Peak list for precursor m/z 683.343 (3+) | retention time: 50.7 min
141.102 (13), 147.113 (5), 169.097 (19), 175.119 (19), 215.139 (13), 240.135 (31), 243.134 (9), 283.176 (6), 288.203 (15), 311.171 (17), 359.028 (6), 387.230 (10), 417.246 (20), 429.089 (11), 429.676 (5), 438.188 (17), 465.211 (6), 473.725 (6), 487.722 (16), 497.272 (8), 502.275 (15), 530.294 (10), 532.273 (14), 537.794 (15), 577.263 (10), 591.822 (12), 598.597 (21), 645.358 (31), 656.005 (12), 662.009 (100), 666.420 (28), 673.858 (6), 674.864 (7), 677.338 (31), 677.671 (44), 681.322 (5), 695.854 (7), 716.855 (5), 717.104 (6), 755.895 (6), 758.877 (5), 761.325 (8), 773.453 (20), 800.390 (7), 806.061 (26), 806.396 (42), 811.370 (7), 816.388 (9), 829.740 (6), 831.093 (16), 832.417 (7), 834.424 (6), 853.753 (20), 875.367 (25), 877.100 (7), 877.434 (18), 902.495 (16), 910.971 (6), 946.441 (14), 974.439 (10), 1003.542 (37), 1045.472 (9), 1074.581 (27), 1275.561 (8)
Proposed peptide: ARM(ox)EQENVATEKLDLER, probability 99%
Backbone bonds with an ion: 10 of 16
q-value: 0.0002
Observed mass: 2047.007 Da
Order not fixed by the main ion series: A1-E6, L15-E16
Fragment assignments:
| m/z | ion |
|---|---|
| 175.119 | y1 |
| 215.139 | LE-CO internal |
| 243.134 | LE internal |
| 387.230 | y6++ |
| 417.246 | y3 |
| 429.676 | b7-NH3++ |
| 438.188 | b7++ |
| 487.722 | b8++ |
| 502.275 | y8++ |
| 532.273 | y4 |
| 537.794 | y9++ |
| 645.358 | y5 |
| 662.009 | p-CH4SO+++ |
| 677.338 | p-H2O+++ |
| 677.671 | p-NH3+++ |
| 758.877 | b13++ |
| 761.325 | b6 |
| 773.453 | y6 |
| 811.370 | b7-CH4SO |
| 816.388 | b14++ |
| 875.367 | b7 |
| 902.495 | y7 |
| 946.441 | a8 |
| 974.439 | b8 |
| 1003.542 | y8 |
| 1045.472 | b9 |
| 1074.581 | y9 |
| 1275.561 | b11 |

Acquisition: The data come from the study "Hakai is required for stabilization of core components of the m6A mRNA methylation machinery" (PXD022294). Sample species: Drosophila melanogaster. The sample was digested using trypsin. Fragmentation: HCD; instrument: Q Exactive Plus.